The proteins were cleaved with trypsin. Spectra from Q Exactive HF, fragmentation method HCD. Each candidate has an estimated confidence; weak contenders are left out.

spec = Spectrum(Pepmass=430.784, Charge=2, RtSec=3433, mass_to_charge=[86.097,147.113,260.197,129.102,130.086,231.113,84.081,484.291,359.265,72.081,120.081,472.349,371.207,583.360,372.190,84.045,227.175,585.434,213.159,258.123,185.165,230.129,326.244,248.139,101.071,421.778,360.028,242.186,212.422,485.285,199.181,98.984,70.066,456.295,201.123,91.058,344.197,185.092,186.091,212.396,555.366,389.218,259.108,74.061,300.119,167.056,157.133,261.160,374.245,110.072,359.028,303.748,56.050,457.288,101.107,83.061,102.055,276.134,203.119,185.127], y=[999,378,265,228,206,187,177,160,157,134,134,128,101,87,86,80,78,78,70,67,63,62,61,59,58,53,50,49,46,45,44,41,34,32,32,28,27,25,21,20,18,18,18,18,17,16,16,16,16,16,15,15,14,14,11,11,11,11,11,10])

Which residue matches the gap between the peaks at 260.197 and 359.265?
They sit 99.068 apart, and that matches valine (V) (residue mass 99.068).

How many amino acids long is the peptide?
Residues: 7.

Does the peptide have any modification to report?
Negative.

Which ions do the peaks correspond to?
y1+ +K 147.113 | y2+ +L 260.197 | y3+ +V 359.265 | y4+ +L 472.349 | y5+ +L 585.434 | b2+ +QF 276.134 | b3+ +L 389.218 | y1-H2O+ 129.102 | y1-NH3+ 130.086 | y2-H2O+ 242.186 | b2-H2O+ 258.123 | b2-NH3+ 259.108 | b3-H2O+ 371.207 | b3-NH3+ 372.190 | b4-H2O+ 484.291 | b5-H2O+ 583.360 | a1+ 101.071 | a2+ 248.139 | precursor-H2O++ 421.778 | int(LV-CO) 185.165 | int(LL-CO) 199.181 | int(LV) 213.159 | int(LL) 227.175 | int(FL) 261.160 | int(LLV) 326.244 | int(FLL) 374.245 | imm. V 72.081 | imm. Q-NH3 84.045 | imm. K-NH3 84.081 | imm. L/I 86.097 | imm. K 101.107 | imm. F 120.081

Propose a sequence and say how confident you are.
QFLLVLK [confident, 99%]